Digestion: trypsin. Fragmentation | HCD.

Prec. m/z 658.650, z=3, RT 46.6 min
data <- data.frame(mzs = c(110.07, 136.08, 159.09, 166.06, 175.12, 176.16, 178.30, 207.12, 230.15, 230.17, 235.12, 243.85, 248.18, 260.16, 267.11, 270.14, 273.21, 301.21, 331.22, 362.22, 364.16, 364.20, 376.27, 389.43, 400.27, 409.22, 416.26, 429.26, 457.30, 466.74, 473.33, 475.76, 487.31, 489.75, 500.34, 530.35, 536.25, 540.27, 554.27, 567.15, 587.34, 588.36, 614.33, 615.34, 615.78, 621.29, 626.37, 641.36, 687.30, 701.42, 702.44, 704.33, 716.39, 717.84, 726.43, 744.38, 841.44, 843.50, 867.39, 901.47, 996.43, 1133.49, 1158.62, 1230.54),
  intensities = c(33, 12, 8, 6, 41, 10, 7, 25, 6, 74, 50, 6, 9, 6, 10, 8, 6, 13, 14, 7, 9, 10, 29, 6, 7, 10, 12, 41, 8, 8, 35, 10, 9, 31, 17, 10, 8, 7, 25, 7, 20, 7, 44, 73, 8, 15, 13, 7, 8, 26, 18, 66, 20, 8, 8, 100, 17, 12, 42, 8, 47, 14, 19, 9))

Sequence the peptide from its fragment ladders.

The precursor's neutral mass is 1972.928 Da, given m/z 658.650 and charge 3+.

Take water plus a proton (19.018) as the start and read the y series from the C-terminus:
y1 175.12: +156.10 = R
y? 536.25: +361.13 = an unassigned stretch
y? 704.33: +168.08 = a gap consistent with A + P
y? 867.39: +163.06 = Y
y? 996.43: +129.04 = E
y? 1133.49: +137.06 = H
y? 1230.54: +97.05 = P
The whole peptide (MH+) lies 743.40 above the last y ion, matching an unassigned stretch

b fragments, read from the N-terminus, starting with one proton (1.007):
b1 301.21: +300.20 = A with the terminal +229.16
b2 429.26: +128.05 = Q
b3 615.34: +186.08 = W
b4 744.38: +129.04 = E
b5 841.44: +97.06 = P

That gives (+229.16)-AQWEPHEY[168.08][361.13]R; these steps do not settle the rest.

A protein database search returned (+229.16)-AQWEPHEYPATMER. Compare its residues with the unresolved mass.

168.08 Da is PA, whose residues add up to 168.090.
361.13 Da is TME, whose residues add up to 361.131.
Total: 1972.930 Da calculated, 1972.928 Da from the precursor.

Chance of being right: 99%
Peaks accounted for: 744.38 -> b4; 230.17 -> intact tag; 615.34 -> b3; 704.33 -> y6; 235.12 -> int. PH; 996.43 -> y8; 867.39 -> y7; 175.12 -> y1; 429.26 -> b2; 110.07 -> imm(H); 489.75 -> b6(2+); 554.27 -> b7(2+); 207.12 -> int. PH-28; 587.34 -> a3; 716.39 -> a4; 841.44 -> b5; 1133.49 -> y9; 301.21 -> b1; 136.08 -> imm(Y); 267.11 -> int. HE; 1230.54 -> y10; 364.16 -> int. EPH; 536.25 -> y4; 615.78 -> y10(2+); 687.30 -> y6-17; 159.09 -> imm(W); 270.14 -> int. PAT; 273.21 -> a1